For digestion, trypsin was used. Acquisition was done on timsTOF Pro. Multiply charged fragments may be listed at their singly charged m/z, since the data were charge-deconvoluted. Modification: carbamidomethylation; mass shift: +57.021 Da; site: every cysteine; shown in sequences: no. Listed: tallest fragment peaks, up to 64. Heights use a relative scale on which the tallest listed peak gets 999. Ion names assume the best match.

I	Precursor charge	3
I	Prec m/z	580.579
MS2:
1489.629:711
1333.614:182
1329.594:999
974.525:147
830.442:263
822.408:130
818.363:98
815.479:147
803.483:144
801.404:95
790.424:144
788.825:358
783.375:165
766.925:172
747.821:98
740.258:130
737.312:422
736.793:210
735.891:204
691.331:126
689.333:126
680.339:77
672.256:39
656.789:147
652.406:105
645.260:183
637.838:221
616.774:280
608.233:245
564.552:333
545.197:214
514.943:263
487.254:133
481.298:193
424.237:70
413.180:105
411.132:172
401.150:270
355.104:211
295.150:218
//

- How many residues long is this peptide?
  Peptide length = 13 residues.

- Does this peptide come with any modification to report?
  Nope.

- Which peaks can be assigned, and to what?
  {"y5": 689.33, "y9 2+": 616.77, "y10 +P": 1329.59, "y11 +C": 1489.63, "y12 2+ +S": 788.83, "b3 +YSC": 411.13, "y2-NH3": 295.15, "y10-NH3 2+": 656.79, "y11-NH3 2+": 736.79, "int. HYED": 545.20}

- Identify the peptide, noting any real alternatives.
  YSCPNHYEDYVHR (confidence 99%)

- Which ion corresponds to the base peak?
  The m/z 1329.594 peak is y10, meaning the last 10 residues (PNHYEDYVHR), charge 1+.

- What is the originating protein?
  Probable ATP-dependent RNA helicase DDX46 (Ddx46, Q569Z5), residues 694 to 706.